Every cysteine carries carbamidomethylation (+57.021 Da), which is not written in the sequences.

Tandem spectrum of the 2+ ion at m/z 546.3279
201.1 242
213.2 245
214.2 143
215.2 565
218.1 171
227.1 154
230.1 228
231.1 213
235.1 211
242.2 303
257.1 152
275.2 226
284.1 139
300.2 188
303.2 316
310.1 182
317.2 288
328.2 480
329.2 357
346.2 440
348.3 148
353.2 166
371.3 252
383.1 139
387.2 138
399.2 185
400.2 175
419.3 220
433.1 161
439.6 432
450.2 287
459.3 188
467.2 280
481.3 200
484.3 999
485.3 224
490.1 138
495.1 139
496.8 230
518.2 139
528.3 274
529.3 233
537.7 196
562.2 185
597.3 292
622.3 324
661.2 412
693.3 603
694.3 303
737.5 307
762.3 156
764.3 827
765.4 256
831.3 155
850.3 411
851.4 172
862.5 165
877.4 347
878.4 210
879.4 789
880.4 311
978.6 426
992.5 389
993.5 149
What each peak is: 275.2 is y2+, 346.2 is y3+, 459.3 is y4+, 622.3 is y5+, 693.3 is y6+, 764.3 is y7+, 877.4 is y8+, 439.6 is y8++, 992.5 is y9+, 496.8 is y9++, 215.2 is b2+, 328.2 is b3+, 399.2 is b4+, 257.1 is y2-H2O+, 310.1 is b3-H2O+, 300.2 is a3+, 371.3 is a4+, 694.3 is y6+ 13C, 765.4 is y7+ 13C, 878.4 is y8+ 13C, 993.5 is y9+ 13C
Top candidate: VDLAAYIAKK
Est. probability: 99%
Close rivals: none close
Modified residues: none
Theoretical neutral mass: 1090.6386 Da
Precursor error: +2.4 ppm
Protein's organism: Bacillus subtilis
Residues whose order the peaks leave open: none

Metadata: Species of origin: Bacillus subtilis subsp. subtilis NCIB 3610 = ATCC 6051 = DSM 10. Experimental condition: strain: NCIB 3610; material: pellicle biofilm cells; time: 28 h. The digestion used trypsin. Fragmentation method: HCD. Low-resolution MS/MS; allow 0.5 m/z on fragment masses.